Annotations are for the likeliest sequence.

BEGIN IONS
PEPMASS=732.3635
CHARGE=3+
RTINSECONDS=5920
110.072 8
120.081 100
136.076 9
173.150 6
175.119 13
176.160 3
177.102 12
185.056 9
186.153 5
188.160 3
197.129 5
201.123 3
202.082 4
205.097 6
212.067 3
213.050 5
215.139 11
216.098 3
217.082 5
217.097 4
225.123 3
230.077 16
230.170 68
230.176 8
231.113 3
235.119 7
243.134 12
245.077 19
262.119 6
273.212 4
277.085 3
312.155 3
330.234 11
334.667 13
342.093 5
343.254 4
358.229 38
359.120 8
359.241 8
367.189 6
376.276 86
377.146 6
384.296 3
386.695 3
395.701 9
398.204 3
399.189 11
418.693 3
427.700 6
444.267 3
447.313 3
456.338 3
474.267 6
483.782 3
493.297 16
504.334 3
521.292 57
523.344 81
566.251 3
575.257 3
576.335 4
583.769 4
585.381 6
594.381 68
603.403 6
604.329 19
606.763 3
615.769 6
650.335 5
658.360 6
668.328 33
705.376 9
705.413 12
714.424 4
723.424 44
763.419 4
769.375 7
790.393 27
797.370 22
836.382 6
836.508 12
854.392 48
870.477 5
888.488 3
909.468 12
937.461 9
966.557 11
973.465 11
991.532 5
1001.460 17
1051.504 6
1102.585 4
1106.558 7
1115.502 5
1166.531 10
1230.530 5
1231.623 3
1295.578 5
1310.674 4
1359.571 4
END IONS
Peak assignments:
ion	m/z
y1 +K(+229.16)	376.28
y2 +F	523.34
y3 +A	594.38
y4 +E	723.42
y5 +L	836.51
b1 +(+229.16)-Q	358.23
b2 +Y	521.29
b3 +M(+15.99)	668.33
b4 +E	797.37
b5 +G	854.39
b6 +F	1001.46
b7 +N	1115.50
b8 +D	1230.53
b9 +E	1359.57
y4-H2O	705.41
b3-CH4SO	604.33
b5-CH4SO	790.39
b5-H2O	836.38
b6-CH4SO	937.46
b7-CH4SO	1051.50
b8-CH4SO	1166.53
b9-CH4SO	1295.58
a1	330.23
a2	493.30
a4	769.38
a6	973.47
internal-GF-CO	177.10
internal-ND-CO	202.08
internal-GF	205.10
internal-EL-CO	215.14
internal-DE-CO	217.08
internal-EL-H2O	225.12
internal-ND	230.08
internal-EL	243.13
internal-DE	245.08
internal-FN	262.12
internal-M(+15.99)E	277.09
internal-NDE	359.12
internal-FND	377.15
immonium F	120.08
immonium Y	136.08
tag ion	230.17
Match: (+229.16)-QYM(+15.99)EGFNDELEAFK(+229.16)
Probability: 99%
Modified residues: a TMT 6/10/11-plex tag on the N-terminus, oxidation on M3 and a TMT 6/10/11-plex tag on K14
Formula: C93[13C]8H149N19[15N]2O31S
Calculated mass: 2194.0658 Da
Backbone bonds with an ion: 13 of 13
Protein: Hsp90 co-chaperone Cdc37 (CDC37, Q16543)
Precursor neutral mass: 2194.069 Da
Residues whose order the peaks leave open: none

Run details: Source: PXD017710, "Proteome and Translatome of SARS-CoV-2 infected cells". Derived from Homo sapiens. Experimental condition: run type: fraction series; material: cells; fraction: 3. For digestion, trypsin was used. Fragmentation: HCD; instrument: Q Exactive HF.